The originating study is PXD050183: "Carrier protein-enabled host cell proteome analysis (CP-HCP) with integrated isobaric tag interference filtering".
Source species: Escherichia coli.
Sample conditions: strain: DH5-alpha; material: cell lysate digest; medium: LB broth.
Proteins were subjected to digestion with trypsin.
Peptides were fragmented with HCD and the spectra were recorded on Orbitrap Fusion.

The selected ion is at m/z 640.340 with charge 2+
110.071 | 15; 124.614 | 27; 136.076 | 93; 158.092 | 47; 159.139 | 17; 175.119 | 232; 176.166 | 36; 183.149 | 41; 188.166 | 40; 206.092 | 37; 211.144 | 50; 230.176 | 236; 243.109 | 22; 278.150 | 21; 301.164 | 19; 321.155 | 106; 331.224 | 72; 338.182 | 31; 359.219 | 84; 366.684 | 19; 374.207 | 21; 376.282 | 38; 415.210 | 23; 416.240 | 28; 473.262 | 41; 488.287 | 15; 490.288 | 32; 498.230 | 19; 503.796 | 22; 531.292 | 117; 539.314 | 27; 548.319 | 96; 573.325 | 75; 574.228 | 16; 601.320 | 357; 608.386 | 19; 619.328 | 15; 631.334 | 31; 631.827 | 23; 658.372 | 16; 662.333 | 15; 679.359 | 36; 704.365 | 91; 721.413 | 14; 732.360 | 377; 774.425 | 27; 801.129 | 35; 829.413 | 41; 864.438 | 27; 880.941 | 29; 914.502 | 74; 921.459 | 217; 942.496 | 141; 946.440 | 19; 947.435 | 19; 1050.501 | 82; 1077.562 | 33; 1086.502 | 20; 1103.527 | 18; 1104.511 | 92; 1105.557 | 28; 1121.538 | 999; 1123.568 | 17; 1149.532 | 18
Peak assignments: 136.076 (immonium Y), 158.092 (y(1)-NH3+), 175.119 (y(1)+), 183.149 (int(PL-CO)), 211.144 (int(PL)), 243.109 (int(GGQ)), 321.155 (y(2)-NH3+), 331.224 (a(1)+), 338.182 (y(2)+), 359.219 (b(1)+), 374.207 (int(PLY)), 416.240 (b(2)+), 473.262 (b(3)+), 531.292 (y(4)-NH3+), 548.319 (y(4)+), 573.325 (a(4)+), 601.320 (b(4)+), 631.334 (parent-H2O++), 631.827 (parent-NH3++), 662.333 (y(5)-NH3+), 679.359 (y(5)+), 704.365 (a(5)+), 732.360 (b(5)+), 829.413 (b(6)+), 864.438 (y(7)+), 914.502 (a(7)+), 921.459 (y(8)+), 942.496 (b(7)+), 1077.562 (a(8)+), 1105.557 (b(8)+)
Likeliest peptide: [TMT6plex]-EGGQMPLYR
Certainty: 0.99
Next best: none
Elemental formula: C53[13C]4H91N14[15N]O16S
Explained intensity: 56%
Cleavages seen: 8 of 8
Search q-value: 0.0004
Protein: Large ribosomal subunit protein uL15 (rplO, P66072)
Location: 51-59
Neutral mass: 1278.665 Da
Residues whose order the peaks leave open: none